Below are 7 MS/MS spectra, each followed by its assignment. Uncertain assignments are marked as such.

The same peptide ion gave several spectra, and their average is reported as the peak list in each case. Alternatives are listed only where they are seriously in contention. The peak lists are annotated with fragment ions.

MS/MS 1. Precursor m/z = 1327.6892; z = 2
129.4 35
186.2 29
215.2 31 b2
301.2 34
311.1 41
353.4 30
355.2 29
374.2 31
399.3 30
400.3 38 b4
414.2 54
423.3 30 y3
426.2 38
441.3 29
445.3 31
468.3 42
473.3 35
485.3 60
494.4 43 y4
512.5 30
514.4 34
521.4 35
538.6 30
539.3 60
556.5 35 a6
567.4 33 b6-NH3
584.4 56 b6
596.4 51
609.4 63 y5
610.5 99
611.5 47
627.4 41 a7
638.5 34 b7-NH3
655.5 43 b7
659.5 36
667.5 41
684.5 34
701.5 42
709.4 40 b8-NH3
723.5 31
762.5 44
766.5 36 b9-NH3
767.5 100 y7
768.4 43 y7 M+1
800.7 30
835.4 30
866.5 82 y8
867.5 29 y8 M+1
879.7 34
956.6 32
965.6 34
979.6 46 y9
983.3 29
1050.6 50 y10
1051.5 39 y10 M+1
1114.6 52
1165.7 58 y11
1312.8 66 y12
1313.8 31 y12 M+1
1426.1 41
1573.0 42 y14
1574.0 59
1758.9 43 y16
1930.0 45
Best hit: VDANLAAAGLSVFLFDAIVSADAFEK
Reliability: almost certain, 99%
Elemental formula: C122H188N28O38

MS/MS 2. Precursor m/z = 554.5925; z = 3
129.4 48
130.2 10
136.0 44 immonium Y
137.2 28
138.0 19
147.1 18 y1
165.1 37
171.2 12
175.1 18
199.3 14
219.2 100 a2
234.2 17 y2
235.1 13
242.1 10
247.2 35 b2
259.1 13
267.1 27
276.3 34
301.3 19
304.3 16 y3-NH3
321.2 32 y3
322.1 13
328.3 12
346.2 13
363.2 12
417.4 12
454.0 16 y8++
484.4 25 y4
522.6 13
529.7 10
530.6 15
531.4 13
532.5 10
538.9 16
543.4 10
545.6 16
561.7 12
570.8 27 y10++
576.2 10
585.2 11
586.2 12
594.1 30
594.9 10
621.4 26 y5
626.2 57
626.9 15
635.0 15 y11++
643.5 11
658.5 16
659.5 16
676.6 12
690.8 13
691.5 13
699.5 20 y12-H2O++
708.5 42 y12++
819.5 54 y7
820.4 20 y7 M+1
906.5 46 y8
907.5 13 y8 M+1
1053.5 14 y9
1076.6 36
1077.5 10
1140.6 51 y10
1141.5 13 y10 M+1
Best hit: VFFQSM[+15.9949]SPTHYSSK
Reliability: almost certain, 99%
Elemental formula: C75H108N18O23S

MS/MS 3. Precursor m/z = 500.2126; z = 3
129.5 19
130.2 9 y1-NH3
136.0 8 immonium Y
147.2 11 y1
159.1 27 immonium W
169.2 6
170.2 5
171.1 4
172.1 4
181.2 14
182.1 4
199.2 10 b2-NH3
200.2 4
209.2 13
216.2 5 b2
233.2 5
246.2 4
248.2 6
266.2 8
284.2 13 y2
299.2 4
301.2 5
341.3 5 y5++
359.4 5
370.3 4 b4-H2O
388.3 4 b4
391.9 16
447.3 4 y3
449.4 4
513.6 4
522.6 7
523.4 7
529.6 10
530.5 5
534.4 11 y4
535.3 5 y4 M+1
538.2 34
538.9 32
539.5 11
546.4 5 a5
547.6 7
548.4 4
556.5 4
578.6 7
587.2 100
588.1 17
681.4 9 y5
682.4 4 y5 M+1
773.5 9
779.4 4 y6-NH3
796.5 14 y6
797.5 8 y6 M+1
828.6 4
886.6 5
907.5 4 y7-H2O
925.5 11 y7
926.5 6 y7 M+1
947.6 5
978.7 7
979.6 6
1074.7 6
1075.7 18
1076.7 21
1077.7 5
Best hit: TNGDWEDFSYHK
Reliability: almost certain, 99%
Elemental formula: C67H87N17O23

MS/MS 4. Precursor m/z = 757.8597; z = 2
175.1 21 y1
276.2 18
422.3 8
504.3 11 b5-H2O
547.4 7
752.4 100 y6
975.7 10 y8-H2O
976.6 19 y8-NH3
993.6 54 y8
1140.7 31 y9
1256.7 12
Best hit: SATDFQIYEEVGR
Reliability: highly likely, 90%
Elemental formula: C66H99N17O24

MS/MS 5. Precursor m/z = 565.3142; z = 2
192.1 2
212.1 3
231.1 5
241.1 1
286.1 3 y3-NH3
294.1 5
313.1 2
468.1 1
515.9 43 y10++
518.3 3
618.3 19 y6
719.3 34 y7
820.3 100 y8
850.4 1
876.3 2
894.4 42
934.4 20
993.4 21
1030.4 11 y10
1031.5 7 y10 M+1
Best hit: VPITTTVDGAR
Reliability: highly likely, 90%
Elemental formula: C48H84N14O17

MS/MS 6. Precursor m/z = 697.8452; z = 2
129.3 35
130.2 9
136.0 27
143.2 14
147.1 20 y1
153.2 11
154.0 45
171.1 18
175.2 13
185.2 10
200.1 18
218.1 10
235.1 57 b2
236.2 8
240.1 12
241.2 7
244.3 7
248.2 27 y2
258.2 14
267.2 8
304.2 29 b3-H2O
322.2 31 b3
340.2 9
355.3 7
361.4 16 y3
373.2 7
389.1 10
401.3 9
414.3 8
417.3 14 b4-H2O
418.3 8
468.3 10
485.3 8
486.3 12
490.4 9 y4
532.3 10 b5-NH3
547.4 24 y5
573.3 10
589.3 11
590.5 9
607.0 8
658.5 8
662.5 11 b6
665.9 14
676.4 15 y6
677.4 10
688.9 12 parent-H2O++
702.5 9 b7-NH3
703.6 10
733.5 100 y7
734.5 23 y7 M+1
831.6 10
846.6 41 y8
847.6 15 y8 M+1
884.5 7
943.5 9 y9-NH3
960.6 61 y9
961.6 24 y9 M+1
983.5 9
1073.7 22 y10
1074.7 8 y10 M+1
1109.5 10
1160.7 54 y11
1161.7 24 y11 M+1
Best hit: SM[+15.9949]SLNLGEGEITK
Reliability: almost certain, 99%
Elemental formula: C57H99N15O23S

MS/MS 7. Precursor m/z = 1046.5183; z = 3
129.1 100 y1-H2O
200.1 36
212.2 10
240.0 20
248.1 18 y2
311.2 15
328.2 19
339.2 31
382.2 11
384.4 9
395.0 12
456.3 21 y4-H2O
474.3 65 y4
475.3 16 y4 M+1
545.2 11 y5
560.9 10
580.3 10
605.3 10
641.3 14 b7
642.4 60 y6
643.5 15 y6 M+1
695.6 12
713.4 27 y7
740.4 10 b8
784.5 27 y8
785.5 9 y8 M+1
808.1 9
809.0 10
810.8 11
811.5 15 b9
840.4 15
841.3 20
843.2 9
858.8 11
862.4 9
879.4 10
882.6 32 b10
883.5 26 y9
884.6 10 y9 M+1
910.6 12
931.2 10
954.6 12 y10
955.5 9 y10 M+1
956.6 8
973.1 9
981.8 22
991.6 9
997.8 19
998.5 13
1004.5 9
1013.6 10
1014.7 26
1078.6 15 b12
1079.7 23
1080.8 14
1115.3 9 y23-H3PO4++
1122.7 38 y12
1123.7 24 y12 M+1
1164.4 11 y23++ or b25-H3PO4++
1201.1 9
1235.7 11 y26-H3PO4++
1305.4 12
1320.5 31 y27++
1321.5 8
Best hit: SDAKPAAVAAPVPETKS[+79.9663]DAEPAAVAAPAPETK
Reliability: more likely than not, 75%
Alternative assignments: SDAKPAAVAAPVPET[+79.9663]KSDAEPAAVAAPAPETK [less likely, 20%]
Localization is not certain.

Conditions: Organism of origin: Zea mays. Which fragmentation method? HCD. Fragment tolerance: 0.5 m/z.